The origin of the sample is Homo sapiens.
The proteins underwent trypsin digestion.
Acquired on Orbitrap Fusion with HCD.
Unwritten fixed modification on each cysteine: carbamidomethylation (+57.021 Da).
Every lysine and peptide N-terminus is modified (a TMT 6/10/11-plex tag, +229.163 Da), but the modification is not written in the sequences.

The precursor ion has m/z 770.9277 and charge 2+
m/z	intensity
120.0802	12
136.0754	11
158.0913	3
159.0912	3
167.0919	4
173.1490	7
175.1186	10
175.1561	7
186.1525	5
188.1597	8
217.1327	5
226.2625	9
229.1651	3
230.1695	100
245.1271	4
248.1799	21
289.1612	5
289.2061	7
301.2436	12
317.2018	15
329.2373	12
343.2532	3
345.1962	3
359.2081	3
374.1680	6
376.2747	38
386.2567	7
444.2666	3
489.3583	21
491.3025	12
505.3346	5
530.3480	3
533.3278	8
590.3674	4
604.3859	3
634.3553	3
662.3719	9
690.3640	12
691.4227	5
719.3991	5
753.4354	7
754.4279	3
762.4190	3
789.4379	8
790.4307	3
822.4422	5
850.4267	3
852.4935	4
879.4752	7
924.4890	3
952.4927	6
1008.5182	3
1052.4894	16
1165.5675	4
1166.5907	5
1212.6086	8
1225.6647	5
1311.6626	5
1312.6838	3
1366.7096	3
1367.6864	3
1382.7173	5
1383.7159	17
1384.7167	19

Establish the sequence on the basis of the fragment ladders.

At charge 2+, a precursor m/z of 770.9277 gives a neutral mass of 1539.841 Da.

y series | from C-terminus | start H2O + H+ (19.018):
y1 376.2747: +357.2569 = K(+229.16)
y2 489.3583: +113.0836 = L/I
y3 604.3859: +115.0276 = D
y4 691.4227: +87.0368 = S
y6 879.4752: +188.0525 = perhaps G + M (order unknown)
y7 1008.5182: +129.0430 = E
y9 1212.6086: +204.0904 = perhaps F + G (order unknown)
Last y -> MH+ (whole peptide): 328.24 = V with the terminal +229.16

We read the b series from the N-terminus, starting from a proton (1.007):
b1 329.2373: +328.2300 = V with the terminal +229.16
b2 386.2567: +57.0194 = G
b3 533.3278: +147.0711 = F
b4 662.3719: +129.0441 = E
b5 719.3991: +57.0272 = G
b6 850.4267: +131.0276 = M
b8 1052.4894: +202.0627 = perhaps A + M, or D + S (order unknown)
b9 1165.5675: +113.0781 = L/I
Delta (MH+ - H2O - last b): 357.27 = K(+229.16)

Record: peptide VGFEGMSDLK, matched; mass 1539.837 Da, calculated. Telling L from I takes more than these masses.

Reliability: 0.99
Labelled peaks:
mz,ion
376.2747,y1
489.3583,y2
604.3859,y3
691.4227,y4
879.4752,y6
1008.5182,y7
1212.6086,y9
329.2373,b1
386.2567,b2
533.3278,b3
662.3719,b4
719.3991,b5
850.4267,b6
1052.4894,b8
1165.5675,b9
301.2436,a1
505.3346,a3
762.4190,prec-NH3++
120.0802,immonium F
230.1695,intact tag